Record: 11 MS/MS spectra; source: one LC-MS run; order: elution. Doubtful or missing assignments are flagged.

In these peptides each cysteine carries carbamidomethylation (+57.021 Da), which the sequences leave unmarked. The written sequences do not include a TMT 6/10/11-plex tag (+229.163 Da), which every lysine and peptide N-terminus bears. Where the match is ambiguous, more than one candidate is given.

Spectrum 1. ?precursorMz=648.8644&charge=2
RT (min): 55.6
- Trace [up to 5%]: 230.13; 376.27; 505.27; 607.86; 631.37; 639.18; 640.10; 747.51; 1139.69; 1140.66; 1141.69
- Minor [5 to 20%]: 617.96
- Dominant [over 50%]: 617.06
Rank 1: SSM[Oxidation]GAIEK, probability 0.90
Explained peaks:
505.27 → y2+

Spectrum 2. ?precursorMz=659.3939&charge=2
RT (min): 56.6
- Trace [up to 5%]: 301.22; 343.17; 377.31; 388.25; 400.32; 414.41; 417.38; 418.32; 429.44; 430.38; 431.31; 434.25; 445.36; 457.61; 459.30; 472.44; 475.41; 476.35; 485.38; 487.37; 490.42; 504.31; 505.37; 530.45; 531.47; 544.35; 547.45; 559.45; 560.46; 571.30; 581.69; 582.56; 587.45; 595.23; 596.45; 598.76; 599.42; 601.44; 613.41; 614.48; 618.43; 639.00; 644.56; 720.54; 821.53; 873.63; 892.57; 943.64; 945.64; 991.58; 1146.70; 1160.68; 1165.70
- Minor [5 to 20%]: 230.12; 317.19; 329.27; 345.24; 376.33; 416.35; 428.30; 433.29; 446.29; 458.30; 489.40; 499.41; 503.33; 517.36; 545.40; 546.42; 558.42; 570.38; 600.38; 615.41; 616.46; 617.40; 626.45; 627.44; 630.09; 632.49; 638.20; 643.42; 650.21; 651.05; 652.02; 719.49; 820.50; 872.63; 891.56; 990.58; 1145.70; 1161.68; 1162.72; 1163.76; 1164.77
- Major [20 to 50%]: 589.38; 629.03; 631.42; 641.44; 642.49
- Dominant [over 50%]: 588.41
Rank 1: SEPSAAAVK, probability 0.90
Explained peaks:
376.33 → y1+
475.41 → y2+
546.42 → y3+
617.40 → y4+
872.63 → y7+
317.19 → b1+
446.29 → b2+
458.30 → y2-NH3+
600.38 → y4-NH3+
377.31 → y1+ 13C
547.45 → y3+ 13C
601.44 → y4-NH3+ 13C
618.43 → y4+ 13C
873.63 → y7+ 13C

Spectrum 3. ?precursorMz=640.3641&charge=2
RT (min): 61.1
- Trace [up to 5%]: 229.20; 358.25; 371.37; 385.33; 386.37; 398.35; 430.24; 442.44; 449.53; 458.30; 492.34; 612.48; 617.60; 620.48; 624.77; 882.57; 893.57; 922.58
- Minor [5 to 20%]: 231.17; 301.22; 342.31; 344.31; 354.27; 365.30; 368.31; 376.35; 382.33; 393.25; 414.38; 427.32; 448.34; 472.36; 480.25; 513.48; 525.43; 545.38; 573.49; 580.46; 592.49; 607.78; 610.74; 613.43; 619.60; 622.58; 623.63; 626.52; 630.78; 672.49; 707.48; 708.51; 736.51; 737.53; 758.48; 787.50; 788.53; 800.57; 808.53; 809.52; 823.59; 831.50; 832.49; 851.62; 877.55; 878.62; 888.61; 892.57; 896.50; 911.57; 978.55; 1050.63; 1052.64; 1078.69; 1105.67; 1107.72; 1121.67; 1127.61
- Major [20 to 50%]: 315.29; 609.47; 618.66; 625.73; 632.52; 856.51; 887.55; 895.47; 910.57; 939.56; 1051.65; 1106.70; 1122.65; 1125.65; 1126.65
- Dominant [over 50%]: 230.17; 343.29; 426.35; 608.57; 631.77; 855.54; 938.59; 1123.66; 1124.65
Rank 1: YSQVTSPIR, probability 0.90
Explained peaks:
385.33 → y3+
472.36 → y4+
573.49 → y5+
672.49 → y6+
800.57 → y7+
887.55 → y8+
393.25 → b1+
480.25 → b2+
608.57 → b3+
707.48 → b4+
808.53 → b5+
895.47 → b6+
1105.67 → b8+
368.31 → y3-NH3+
877.55 → b6-H2O+
365.30 → a1+
580.46 → a3+
631.77 → p-H2O++
609.47 → b3+ 13C
708.51 → b4+ 13C
809.52 → b5+ 13C
888.61 → y8+ 13C
896.50 → b6+ 13C

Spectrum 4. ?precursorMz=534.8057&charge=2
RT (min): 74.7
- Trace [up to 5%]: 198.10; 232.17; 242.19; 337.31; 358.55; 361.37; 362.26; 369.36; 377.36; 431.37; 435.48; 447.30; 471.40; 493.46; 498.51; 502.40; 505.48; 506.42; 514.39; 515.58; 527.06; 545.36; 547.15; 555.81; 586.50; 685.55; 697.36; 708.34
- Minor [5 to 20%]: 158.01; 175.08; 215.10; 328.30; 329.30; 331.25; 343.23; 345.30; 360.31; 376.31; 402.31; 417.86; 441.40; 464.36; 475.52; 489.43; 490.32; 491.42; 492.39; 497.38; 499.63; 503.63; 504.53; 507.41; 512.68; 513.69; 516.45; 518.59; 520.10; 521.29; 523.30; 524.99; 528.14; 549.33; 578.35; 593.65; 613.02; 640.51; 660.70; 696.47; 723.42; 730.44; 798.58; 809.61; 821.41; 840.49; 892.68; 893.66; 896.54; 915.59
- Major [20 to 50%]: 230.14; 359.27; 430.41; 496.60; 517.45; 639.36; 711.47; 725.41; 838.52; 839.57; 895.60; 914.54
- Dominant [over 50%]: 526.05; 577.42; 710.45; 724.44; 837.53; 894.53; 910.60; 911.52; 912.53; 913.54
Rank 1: EAFFLGR, probability 0.99
Explained peaks:
175.08 → y1+
232.17 → y2+
345.30 → y3+
492.39 → y4+
639.36 → y5+
710.45 → y6+
359.27 → b1+
430.41 → b2+
577.42 → b3+
724.44 → b4+
837.53 → b5+
894.53 → b6+
331.25 → a1+
402.31 → a2+
549.33 → a3+
696.47 → a4+
526.05 → p-H2O++
360.31 → b1+ 13C
431.37 → b2+ 13C
493.46 → y4+ 13C
578.35 → b3+ 13C
640.51 → y5+ 13C
711.47 → y6+ 13C
725.41 → b4+ 13C
838.52 → b5+ 13C
895.60 → b6+ 13C

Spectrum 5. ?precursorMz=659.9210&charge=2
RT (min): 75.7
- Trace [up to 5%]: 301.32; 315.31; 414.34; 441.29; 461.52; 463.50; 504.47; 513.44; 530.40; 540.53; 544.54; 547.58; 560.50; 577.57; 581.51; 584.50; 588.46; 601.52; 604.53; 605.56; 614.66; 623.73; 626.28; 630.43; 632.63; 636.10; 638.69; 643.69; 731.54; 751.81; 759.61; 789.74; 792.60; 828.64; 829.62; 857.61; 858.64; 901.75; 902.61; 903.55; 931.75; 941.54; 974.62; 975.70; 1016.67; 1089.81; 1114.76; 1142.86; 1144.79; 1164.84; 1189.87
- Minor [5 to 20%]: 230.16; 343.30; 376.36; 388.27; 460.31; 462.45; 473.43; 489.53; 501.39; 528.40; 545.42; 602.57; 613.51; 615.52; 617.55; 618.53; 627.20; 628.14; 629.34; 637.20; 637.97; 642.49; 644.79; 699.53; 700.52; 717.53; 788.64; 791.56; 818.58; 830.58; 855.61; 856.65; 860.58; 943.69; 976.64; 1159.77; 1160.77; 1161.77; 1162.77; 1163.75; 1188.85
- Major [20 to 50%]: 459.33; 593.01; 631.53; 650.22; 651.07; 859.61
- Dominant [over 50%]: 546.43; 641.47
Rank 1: SAISELIK, probability 0.90
Explained peaks:
376.36 → y1+
489.53 → y2+
602.57 → y3+
731.54 → y4+
818.58 → y5+
931.75 → y6+
388.27 → b2+
501.39 → b3+
588.46 → b4+
717.53 → b5+
830.58 → b6+
943.69 → b7+
584.50 → y3-H2O+
699.53 → b5-H2O+
473.43 → a3+

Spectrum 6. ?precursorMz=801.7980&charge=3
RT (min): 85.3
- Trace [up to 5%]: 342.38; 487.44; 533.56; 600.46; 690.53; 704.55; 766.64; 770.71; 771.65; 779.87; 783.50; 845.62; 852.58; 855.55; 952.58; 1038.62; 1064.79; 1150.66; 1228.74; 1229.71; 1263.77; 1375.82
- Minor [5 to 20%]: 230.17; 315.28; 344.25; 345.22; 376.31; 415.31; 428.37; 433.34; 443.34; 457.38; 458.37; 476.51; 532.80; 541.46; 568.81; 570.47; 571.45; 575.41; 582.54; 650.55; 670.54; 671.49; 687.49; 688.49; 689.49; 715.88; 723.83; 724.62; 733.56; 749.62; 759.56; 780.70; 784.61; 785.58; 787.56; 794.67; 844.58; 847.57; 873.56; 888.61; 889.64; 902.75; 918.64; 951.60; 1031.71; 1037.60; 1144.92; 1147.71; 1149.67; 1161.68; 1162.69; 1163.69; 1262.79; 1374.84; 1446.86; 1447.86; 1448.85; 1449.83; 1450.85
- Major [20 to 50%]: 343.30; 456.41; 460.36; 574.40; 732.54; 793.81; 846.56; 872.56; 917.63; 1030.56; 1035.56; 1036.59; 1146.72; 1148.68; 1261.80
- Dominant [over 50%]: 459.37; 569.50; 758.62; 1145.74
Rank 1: DPSRPIGSFLFLGPTGVGK, probability 0.90
Explained peaks:
376.31 → y1+
433.34 → y2+
787.56 → y6+
844.58 → y7+
1030.56 → y18++
343.30 → b4++
650.55 → b10++
1446.86 → b11+
723.83 → b11++
780.70 → b12++
415.31 → y2-H2O+
845.62 → y7+ 13C

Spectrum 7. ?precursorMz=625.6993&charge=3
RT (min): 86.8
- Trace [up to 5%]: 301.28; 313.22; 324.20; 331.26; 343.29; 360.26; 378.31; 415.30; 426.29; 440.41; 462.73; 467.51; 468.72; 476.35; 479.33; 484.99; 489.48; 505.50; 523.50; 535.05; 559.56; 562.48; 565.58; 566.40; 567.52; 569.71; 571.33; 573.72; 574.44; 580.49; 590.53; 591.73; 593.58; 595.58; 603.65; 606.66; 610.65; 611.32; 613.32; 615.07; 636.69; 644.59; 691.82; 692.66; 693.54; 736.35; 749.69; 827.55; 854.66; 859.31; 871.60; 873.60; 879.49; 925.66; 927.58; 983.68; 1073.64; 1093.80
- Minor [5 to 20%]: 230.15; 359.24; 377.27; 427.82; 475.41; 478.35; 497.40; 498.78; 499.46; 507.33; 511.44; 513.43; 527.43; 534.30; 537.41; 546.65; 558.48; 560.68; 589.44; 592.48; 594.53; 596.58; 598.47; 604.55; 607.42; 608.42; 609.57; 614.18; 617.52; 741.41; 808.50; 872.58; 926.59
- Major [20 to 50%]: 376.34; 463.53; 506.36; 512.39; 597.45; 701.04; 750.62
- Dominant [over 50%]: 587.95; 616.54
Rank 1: GFPPILAAADAM[Oxidation]VK, probability 0.55; or GFPPIIAAADAM[Oxidation]VK, probability 0.35
Explained peaks, assuming the first:
376.34 → y1+
475.41 → y2+
693.54 → y4+
808.50 → y5+
879.49 → y6+
511.44 → y8++
854.66 → b6+
925.66 → b7+
463.53 → b7++
498.78 → b8++
534.30 → b9++
701.04 → b12++
750.62 → b13++
359.24 → y1-NH3+
360.26 → y1-NH3+ 13C
377.27 → y1+ 13C
476.35 → y2+ 13C

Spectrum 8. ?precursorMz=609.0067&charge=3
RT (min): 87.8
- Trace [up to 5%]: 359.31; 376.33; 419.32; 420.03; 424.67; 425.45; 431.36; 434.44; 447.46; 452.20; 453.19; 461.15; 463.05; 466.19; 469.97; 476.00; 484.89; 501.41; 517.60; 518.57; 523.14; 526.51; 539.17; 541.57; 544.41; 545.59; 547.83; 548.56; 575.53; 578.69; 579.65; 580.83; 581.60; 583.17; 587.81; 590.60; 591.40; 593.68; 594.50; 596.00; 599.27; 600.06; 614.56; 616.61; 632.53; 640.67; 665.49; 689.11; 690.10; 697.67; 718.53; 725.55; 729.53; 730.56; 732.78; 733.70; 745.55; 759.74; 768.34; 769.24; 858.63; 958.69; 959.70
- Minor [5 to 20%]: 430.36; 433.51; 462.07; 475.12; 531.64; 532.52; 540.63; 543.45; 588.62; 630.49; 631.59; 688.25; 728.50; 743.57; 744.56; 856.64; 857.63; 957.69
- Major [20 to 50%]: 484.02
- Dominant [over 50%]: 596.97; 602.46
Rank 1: DFLIWANAAM[Oxidation]AK, probability 0.70; or something else, probability 0.30
Explained peaks:
376.33 → y1+
594.50 → y3+

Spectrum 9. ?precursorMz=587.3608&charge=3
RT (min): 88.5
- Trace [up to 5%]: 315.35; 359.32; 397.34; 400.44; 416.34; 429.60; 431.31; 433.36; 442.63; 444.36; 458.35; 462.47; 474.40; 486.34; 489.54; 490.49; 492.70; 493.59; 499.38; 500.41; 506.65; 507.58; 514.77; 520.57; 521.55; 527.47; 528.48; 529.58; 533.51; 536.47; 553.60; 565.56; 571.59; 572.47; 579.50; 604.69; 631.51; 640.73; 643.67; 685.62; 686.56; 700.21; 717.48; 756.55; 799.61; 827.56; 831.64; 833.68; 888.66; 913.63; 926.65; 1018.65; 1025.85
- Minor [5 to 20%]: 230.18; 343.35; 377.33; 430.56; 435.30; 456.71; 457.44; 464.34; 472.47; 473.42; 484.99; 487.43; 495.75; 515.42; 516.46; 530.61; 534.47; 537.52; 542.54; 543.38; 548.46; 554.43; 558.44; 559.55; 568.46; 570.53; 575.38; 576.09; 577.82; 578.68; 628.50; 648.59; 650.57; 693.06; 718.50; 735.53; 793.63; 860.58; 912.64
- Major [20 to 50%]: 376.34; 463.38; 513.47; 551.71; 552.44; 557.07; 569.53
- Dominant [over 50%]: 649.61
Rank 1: QTLLNLLSNASK, probability 0.99
Explained peaks:
376.34 → y1+
463.38 → y2+
534.47 → y3+
648.59 → y4+
735.53 → y5+
572.47 → b3+
685.62 → b4+
799.61 → b5+
912.64 → b6+
1025.85 → b7+
513.47 → b7++
557.07 → b8++
649.61 → b10++
718.50 → y5-NH3+
472.47 → y7-H2O++
554.43 → b3-H2O+
693.06 → b11++ or y11-H2O++
377.33 → y1+ 13C
464.34 → y2+ 13C
913.63 → b6+ 13C

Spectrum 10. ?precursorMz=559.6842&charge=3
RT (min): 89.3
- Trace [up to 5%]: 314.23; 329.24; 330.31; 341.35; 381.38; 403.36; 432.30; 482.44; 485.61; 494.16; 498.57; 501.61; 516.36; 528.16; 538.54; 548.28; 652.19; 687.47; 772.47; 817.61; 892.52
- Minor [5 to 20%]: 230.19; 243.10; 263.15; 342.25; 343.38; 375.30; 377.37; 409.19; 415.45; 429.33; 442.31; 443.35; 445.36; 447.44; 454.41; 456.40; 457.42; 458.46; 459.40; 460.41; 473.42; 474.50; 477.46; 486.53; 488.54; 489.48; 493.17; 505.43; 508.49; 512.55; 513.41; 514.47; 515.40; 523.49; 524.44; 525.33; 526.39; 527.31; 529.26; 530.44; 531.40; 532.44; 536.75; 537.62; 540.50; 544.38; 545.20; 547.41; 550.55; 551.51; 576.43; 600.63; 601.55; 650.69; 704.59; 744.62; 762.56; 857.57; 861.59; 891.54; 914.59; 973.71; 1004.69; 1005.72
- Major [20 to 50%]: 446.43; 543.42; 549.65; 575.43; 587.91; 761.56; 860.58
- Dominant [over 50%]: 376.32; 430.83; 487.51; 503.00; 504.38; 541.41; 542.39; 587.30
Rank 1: ALYAIVLEAQK, probability 0.99
Explained peaks:
376.32 → y1+
504.38 → y2+
575.43 → y3+
704.59 → y4+
817.61 → y5+
515.40 → y7++
761.56 → b5+
860.58 → b6+
430.83 → b6++
973.71 → b7+
487.51 → b7++
587.30 → b9++
687.47 → y4-NH3+
377.37 → y1+ 13C
505.43 → y2+ 13C
576.43 → y3+ 13C
762.56 → b5+ 13C
861.59 → b6+ 13C

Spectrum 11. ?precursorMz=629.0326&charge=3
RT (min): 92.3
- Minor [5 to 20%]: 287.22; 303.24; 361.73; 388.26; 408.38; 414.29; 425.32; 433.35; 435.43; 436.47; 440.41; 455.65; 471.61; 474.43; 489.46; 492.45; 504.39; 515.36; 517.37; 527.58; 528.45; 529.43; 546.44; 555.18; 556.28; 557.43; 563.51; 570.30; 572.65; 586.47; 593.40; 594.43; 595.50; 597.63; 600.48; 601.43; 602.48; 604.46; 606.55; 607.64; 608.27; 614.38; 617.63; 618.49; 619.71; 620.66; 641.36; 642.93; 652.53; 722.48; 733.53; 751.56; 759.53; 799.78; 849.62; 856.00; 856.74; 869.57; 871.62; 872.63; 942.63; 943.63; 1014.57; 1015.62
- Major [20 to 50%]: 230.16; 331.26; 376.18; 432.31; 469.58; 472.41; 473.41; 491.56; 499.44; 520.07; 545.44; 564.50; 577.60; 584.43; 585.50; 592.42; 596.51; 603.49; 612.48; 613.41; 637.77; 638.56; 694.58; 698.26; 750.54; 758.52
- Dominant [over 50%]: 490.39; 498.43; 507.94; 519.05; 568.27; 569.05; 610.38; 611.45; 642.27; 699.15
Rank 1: PLPDYQALM[Oxidation]LPLLR, probability 0.90
Explained peaks:
498.43 → y4+
611.45 → y5+
758.52 → y6+
871.62 → y7+
942.63 → y8+
617.63 → y10++
440.41 → b2+
652.53 → b4+
943.63 → b6+
1014.57 → b7+
507.94 → b7++
564.50 → b8++
694.58 → b10++
799.78 → b12++
856.00 → b13++
499.44 → y4+ 13C
612.48 → y5+ 13C
759.53 → y6+ 13C
872.63 → y7+ 13C
1015.62 → b7+ 13C

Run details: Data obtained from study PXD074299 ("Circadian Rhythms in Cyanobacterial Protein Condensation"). Derived from Synechococcus elongatus PCC 7942 = FACHB-805. The study asks how the circadian clock controls glycogen metabolism in the cyanobacterium Synechococcus elongatus PCC 7942, focusing on rhythmic condensation of glycogen synthase GlgA. Cells collected at dawn and dusk were separated into insoluble pellet and soluble supernatant fractions, and their proteomes were compared by TMT-labelled quantitative proteomics. The protease here was trypsin. The instrument was Orbitrap Fusion Lumos, and the fragmentation method was CID. Low-resolution MS/MS; allow 0.5 m/z on fragment masses.